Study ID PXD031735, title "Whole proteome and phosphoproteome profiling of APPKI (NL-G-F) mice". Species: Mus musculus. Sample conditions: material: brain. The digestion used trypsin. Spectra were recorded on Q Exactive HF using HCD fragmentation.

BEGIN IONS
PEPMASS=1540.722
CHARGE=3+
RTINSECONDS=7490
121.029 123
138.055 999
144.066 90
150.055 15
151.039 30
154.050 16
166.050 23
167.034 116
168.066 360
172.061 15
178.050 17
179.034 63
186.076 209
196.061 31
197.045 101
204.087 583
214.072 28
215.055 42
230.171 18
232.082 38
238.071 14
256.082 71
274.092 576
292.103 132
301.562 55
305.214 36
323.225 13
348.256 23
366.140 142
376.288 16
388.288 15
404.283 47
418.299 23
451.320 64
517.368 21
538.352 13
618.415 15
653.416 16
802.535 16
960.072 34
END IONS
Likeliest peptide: none found